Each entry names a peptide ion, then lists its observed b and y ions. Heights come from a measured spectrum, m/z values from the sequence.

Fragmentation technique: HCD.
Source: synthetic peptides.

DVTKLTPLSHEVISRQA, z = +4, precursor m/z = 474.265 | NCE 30
618.838 (100) (y(11)²⁺)
574.331 (32) (y(5))
461.247 (31) (y(4))
513.770 (29) (y(9)²⁺)
673.399 (25) (y(6))
669.362 (24) (y(12)²⁺)
412.895 (23) (y(11)³⁺)
725.904 (22) (y(13)²⁺)
802.442 (22) (y(7))
215.103 (18) (b(2))
560.653 (17) (y(15)³⁺)
470.254 (16) (y(8)²⁺)
570.312 (16) (y(10)²⁺)
658.377 (9) (b(6))
717.404 (9) (b(13)²⁺)
1026.533 (7) (y(9))
939.501 (6) (y(8))
374.215 (5) (y(3))
611.327 (5) (b(11)²⁺)
660.862 (4) (b(12)²⁺)
526.970 (3) (y(14)³⁺)
1236.670 (3) (y(11))
329.692 (2) (b(6)²⁺)

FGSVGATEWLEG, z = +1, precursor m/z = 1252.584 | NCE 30
1048.510 (100) (b(10))
749.346 (79) (b(8))
935.426 (63) (b(9))
292.129 (54) (b(3))
519.256 (36) (b(6))
504.245 (32) (y(4))
1177.552 (29) (b(11))
205.097 (19) (b(2))
448.219 (19) (b(5))
318.166 (16) (y(3))

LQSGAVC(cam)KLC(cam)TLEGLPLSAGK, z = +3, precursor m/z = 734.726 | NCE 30
981.013 (100) (y(19)²⁺)
572.340 (64) (y(6))
242.150 (60) (b(2))
742.446 (31) (y(8))
871.488 (27) (y(9))
937.497 (22) (y(18)²⁺)
823.934 (16) (y(15)²⁺)
873.468 (15) (y(16)²⁺)
1245.651 (13) (y(12))
362.203 (11) (y(4))
1085.620 (11) (y(11))
329.182 (10) (b(3))
984.572 (10) (y(10))
204.134 (8) (y(2))
1358.735 (8) (y(13))
275.171 (6) (y(3))
286.674 (4) (y(6)²⁺)
457.241 (4) (b(5))
743.919 (4) (y(14)²⁺)
908.987 (4) (y(17)²⁺)
1646.860 (4) (y(15))
147.113 (3) (y(1))
556.309 (3) (b(6))
685.424 (3) (y(7))
759.376 (3) (b(14)²⁺)
559.278 (2) (b(10)²⁺)
609.802 (2) (b(11)²⁺)
1045.043 (2) (y(20)²⁺)
1117.549 (2) (b(10))

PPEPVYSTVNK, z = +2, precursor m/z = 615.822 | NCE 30
907.488 (100) (y(8))
261.156 (93) (y(2))
324.155 (63) (b(3))
147.113 (61) (y(1))
970.488 (46) (b(9))
567.295 (43) (y(10)²⁺)
454.248 (38) (y(8)²⁺)
871.420 (37) (b(8))
548.304 (32) (y(5))
1133.584 (31) (y(10))
711.367 (29) (y(6))
520.277 (17) (b(5))
683.340 (15) (b(6))
810.436 (12) (y(7))

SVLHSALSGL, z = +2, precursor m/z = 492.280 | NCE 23
189.123 (100) (y(2))
708.404 (74) (b(7))
132.102 (57) (y(1))
276.155 (55) (y(3))
795.436 (55) (b(8))
852.457 (45) (b(9))
595.320 (25) (b(6))
797.452 (20) (y(8))
187.108 (12) (b(2))
426.732 (12) (b(9)²⁺)
437.251 (8) (b(4))
389.239 (6) (y(4))
524.283 (6) (b(5))
398.222 (5) (b(8)²⁺)
684.367 (3) (y(7))
354.706 (2) (b(7)²⁺)
460.277 (1) (y(5))
547.309 (1) (y(6))

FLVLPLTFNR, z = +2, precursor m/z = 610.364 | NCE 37
261.160 (100) (b(2))
747.415 (95) (y(6))
959.567 (25) (y(8))
860.499 (24) (y(7))
360.228 (19) (b(3))
537.278 (12) (y(4))
650.362 (8) (y(5))
175.119 (7) (y(1))
374.211 (7) (y(6)²⁺)
436.230 (3) (y(3))
289.162 (2) (y(2))
1072.651 (1) (y(9))

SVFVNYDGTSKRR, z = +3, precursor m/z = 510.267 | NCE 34
671.847 (100) (y(11)²⁺)
548.778 (52) (y(9)²⁺)
352.712 (43) (y(6)²⁺)
598.313 (40) (y(10)²⁺)
187.108 (18) (b(2))
491.757 (9) (y(8)²⁺)
175.119 (8) (y(1))
410.225 (6) (y(7)²⁺)
704.416 (6) (y(6))
334.176 (5) (b(3))
721.381 (1) (y(12)²⁺)
819.443 (1) (y(7))